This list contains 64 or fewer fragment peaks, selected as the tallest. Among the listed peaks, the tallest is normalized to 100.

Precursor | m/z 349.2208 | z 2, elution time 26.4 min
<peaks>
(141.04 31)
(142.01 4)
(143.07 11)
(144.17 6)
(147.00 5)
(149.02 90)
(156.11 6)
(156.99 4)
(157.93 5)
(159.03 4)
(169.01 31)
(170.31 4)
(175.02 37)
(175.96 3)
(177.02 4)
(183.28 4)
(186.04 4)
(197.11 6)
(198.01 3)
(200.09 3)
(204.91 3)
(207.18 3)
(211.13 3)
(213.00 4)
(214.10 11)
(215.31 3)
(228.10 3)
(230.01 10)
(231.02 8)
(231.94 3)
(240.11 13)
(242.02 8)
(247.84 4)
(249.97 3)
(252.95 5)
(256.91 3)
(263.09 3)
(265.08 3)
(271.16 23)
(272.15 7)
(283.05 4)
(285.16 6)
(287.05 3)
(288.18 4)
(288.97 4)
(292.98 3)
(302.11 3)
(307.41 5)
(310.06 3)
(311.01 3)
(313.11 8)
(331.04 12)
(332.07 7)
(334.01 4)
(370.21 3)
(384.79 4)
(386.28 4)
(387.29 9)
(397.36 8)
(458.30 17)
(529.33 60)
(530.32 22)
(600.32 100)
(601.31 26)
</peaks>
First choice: PAAAVLR - confident, 99%
Monoisotopic mass: 696.4283 Da; Precursor mass error: -1.7 ppm; From protein: R-phenyllactate dehydratase, medium subunit (fldB, D6GTN5); Taxon: Filifactor alocis; Residues whose order the peaks leave open: none
Ion assignments: y1 +R 175.02, y2 +L 288.18, y3 +V 387.29, y4 +A 458.30, y5 +A 529.33, y6 +A 600.32, b2 +PA 169.01, b3 +A 240.11, y2-NH3 271.16, y3-NH3 370.21, a2 141.04, y5 13C 530.32, y6 13C 601.31

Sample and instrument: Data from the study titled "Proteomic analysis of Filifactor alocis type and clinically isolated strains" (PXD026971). The sample was obtained from Filifactor alocis. Cleavage enzyme: trypsin. Instrument = Orbitrap Fusion; fragmentation = HCD. Low-resolution MS/MS; allow 0.5 m/z on fragment masses.